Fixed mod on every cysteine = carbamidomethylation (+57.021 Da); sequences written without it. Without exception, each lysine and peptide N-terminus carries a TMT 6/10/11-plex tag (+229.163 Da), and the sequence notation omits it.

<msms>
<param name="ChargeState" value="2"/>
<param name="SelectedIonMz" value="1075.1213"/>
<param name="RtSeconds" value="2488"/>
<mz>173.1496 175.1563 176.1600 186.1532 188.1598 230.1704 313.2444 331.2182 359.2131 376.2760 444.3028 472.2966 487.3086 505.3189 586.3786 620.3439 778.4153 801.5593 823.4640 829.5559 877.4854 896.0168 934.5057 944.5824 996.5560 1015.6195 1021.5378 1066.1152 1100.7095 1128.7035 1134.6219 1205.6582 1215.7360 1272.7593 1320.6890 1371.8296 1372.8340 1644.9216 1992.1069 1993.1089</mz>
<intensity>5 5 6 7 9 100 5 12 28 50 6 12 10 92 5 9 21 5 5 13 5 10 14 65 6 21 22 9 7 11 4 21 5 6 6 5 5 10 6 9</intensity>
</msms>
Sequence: EIKDAISGVGTDEK, 99%
Mods: only the fixed ones; Calculated monoisotopic mass: 2148.2246 Da; Intensity explained: 91%; Backbone bonds with an ion: 12 of 13; Order not shown by the fragments: G10-T11
Fragment matches:
376.28 → y1+ +K
505.32 → y2+ +E
620.34 → y3+ +D
778.42 → y5+ +GT
877.49 → y6+ +V
934.51 → y7+ +G
1021.54 → y8+ +S
1134.62 → y9+ +I
1205.66 → y10+ +A
1320.69 → y11+ +D
896.02 → y13++ +IK
359.21 → b1+ +E
472.30 → b2+ +I
829.56 → b3+ +K
944.58 → b4+ +D
1015.62 → b5+ +A
1128.70 → b6+ +I
1215.74 → b7+ +S
1272.76 → b8+ +G
1371.83 → b9+ +V
1644.92 → b12+ +GTD
487.31 → y2-H2O+
331.22 → a1+
444.30 → a2+
801.56 → a3+
1100.71 → a6+
1066.12 → p-H2O++
586.38 → int IKD
230.17 → cleaved tag
1372.83 → b9+ isotope

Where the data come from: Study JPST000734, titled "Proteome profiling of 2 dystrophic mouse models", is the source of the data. The sample was taken from Mus musculus. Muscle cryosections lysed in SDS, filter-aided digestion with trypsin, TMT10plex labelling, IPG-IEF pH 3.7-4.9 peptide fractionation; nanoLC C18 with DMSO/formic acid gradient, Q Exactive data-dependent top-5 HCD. Experimental condition: strain: C57BL/6 background; material: tibialis anterior muscle; health: mixed: healthy and Duchenne muscular dystrophy models; time: 16 weeks of age; multiplexed genotypes: wild type, mdx, mdx52 (3 mice each); fraction: IEF fraction 36. The digestion used trypsin. Instrument used: Q Exactive. Fragmentation used: HCD.